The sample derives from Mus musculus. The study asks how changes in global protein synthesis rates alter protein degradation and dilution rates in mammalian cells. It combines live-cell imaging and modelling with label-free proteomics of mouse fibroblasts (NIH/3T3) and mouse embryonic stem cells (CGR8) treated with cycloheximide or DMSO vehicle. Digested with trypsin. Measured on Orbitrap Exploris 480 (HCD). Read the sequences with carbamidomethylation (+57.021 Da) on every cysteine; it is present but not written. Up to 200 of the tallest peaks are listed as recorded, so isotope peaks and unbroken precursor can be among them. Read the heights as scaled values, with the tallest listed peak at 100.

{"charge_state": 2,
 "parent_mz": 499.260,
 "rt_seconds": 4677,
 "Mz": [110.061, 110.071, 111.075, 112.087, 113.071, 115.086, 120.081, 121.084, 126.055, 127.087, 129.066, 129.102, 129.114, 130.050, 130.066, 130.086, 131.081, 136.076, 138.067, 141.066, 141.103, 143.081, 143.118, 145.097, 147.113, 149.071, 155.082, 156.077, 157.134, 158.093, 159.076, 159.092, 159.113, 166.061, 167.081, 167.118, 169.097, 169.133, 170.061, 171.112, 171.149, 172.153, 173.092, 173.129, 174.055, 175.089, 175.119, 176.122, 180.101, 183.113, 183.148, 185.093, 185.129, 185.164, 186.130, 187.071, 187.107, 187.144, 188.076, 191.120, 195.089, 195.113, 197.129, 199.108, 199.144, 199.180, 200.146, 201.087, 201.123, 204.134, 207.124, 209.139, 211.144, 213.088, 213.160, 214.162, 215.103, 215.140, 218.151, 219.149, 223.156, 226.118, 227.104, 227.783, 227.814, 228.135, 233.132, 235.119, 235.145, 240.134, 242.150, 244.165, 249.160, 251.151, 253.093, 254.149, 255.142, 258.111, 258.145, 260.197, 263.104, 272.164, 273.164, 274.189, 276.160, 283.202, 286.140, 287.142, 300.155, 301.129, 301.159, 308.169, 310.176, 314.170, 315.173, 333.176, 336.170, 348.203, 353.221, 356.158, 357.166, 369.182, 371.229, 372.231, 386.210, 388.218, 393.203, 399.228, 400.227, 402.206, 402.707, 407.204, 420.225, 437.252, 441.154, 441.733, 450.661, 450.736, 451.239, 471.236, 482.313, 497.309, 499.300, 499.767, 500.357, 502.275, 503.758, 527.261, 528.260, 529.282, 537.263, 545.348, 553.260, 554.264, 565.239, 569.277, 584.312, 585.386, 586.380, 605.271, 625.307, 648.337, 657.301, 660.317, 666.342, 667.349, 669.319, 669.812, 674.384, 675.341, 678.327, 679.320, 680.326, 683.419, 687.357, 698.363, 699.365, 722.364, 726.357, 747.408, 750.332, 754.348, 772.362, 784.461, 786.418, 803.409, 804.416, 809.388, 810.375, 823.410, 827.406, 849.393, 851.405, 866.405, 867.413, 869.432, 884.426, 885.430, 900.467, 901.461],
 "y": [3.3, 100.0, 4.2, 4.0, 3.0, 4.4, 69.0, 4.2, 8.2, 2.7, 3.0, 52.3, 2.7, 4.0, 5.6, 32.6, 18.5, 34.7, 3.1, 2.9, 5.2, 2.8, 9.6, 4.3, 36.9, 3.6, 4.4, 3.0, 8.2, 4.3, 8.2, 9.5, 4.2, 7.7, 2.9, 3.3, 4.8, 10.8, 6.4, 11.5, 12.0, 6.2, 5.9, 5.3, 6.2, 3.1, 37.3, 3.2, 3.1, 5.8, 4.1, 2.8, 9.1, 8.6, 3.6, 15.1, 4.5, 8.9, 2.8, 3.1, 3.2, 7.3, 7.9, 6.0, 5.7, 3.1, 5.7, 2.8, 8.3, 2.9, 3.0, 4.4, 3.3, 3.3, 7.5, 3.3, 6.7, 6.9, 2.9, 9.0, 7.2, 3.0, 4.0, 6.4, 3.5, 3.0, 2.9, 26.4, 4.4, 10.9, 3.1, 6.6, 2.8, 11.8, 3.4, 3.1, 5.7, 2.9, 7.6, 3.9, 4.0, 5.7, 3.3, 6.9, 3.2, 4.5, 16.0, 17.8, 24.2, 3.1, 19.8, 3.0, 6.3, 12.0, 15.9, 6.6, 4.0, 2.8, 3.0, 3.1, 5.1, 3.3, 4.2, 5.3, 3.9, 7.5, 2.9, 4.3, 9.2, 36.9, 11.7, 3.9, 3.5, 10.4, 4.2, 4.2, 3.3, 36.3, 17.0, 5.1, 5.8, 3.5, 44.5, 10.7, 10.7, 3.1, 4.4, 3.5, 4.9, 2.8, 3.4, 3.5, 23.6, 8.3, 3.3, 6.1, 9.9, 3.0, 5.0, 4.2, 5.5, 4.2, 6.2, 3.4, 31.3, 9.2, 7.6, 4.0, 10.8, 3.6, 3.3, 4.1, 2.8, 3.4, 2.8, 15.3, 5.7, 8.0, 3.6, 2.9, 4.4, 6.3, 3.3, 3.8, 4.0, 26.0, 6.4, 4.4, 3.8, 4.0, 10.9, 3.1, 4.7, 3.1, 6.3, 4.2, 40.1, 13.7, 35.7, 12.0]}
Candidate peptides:
1. LGENFYVR (near certain)
Mods: none | Molecular formula: C46H68N12O13 | Explained intensity: 19% | Protein match: tRNA N(3)-cytidine methyltransferase METTL6 (Mettl6, Q8BVH9) | Protein positions: 206-213 | Species: Mus musculus | Precursor neutral mass: 996.505 Da | Stretches of unproven order: none
Identified fragments: 112.09 = imm(R-NH3), 120.08 = imm(F), 121.08 = imm(F) iso1, 129.11 = imm(R), 136.08 = imm(Y), 143.12 = a2, 158.09 = y1-NH3, 171.11 = b2, 175.12 = y1, 176.12 = y1 iso1, 272.16 = a3, 274.19 = y2, 300.16 = b3, 420.23 = y3-NH3, 437.25 = y3, 584.31 = y4, 698.36 = y5, 699.37 = y5 iso1, 809.39 = y6-H2O, 810.38 = y6-NH3, 827.41 = y6, 884.43 = y7, 885.43 = y7 iso1